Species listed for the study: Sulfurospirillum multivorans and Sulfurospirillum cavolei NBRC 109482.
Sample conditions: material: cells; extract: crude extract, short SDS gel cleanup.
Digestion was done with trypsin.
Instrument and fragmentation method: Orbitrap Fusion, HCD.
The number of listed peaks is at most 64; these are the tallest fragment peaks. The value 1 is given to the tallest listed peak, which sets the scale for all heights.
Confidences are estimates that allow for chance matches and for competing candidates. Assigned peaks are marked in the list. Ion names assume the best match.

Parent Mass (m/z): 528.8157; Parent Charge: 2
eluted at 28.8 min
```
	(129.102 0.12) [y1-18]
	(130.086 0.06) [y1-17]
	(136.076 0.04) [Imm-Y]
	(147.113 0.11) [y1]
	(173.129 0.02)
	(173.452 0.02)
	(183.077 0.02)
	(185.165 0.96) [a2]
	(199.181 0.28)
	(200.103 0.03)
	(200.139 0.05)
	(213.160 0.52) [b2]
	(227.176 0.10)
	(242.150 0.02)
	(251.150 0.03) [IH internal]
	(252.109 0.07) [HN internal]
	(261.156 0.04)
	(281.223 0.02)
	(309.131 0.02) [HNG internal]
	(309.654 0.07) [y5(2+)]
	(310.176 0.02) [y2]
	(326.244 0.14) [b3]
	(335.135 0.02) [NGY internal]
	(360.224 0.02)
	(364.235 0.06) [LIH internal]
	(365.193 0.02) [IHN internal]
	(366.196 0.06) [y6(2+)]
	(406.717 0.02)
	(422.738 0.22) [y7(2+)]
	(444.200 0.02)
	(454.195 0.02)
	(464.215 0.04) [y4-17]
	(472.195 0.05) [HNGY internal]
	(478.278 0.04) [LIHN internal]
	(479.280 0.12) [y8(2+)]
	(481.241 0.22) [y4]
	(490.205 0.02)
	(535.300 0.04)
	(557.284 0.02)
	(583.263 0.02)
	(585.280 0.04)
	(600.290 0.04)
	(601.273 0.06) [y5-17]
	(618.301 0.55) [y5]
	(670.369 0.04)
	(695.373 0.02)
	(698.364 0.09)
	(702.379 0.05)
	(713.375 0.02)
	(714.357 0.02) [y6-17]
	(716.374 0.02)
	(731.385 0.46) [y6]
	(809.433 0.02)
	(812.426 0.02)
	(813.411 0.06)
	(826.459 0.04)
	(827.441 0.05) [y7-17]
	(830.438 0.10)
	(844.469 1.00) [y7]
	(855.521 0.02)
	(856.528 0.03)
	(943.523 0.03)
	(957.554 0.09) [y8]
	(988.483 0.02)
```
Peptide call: VILIHNGYK [confident]
PTMs: none
Molecular formula: C50H81N13O12
Theoretical neutral mass: 1055.6128 Da
Error: +3.9 ppm
From protein: ATP synthase gamma chain (atpG, A0AA86DZ01)
Measured neutral mass: 1055.617 Da
Stretches of unproven order: N6-G7
Probable second peptide in the scan: IIQNDLVNK [z=2] - b2 (227.176), y2 (261.156), y3 (360.224), y6 (702.379), y7 (830.438), y8 (943.523)